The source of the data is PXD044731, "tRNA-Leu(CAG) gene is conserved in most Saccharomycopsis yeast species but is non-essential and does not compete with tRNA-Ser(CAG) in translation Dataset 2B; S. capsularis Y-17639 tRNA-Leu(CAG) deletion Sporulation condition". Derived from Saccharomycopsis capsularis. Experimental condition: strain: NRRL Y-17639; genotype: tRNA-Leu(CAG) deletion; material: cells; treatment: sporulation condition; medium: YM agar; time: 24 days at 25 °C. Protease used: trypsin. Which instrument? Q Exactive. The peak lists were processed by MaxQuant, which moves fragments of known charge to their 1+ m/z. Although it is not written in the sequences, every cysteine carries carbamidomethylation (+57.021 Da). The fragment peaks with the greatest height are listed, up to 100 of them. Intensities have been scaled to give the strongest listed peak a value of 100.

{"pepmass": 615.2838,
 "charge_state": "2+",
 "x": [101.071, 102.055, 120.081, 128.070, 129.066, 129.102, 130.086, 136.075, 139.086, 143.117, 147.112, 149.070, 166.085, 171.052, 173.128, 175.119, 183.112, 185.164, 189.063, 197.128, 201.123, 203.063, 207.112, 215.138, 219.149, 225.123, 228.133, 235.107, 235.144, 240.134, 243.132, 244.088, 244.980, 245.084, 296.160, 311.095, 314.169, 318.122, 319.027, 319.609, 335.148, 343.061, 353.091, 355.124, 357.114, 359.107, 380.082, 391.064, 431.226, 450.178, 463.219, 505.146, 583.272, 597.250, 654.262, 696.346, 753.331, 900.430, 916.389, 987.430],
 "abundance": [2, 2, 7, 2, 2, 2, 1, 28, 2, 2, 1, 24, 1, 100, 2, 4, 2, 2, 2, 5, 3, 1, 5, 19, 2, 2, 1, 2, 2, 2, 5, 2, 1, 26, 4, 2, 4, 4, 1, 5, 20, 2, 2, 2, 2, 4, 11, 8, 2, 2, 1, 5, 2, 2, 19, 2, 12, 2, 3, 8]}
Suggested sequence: EIAYVGFDCR (prob. 0.99)
Modifications: only the fixed ones; Mass error: -1.3 ppm; Intensity explained: 36%; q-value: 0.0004; Source protein: PhoD-like phosphatase domain-containing protein (DASC09_060660, A0AAV5QUZ6); Location: 364-373; Observed mass: 1228.553 Da; Order not shown by the fragments: E1-I2
Labelled peaks:
ion	m/z
y1	175.12
y2	335.15
y3	450.18
y4	597.25
y5	654.26
y6	753.33
y7	916.39
y8	987.43
b2	243.13
b3	314.17
y2-NH3	318.12
b2-H2O	225.12
b3-H2O	296.16
a1	102.06
a2	215.14
immonium F	120.08
immonium Y	136.08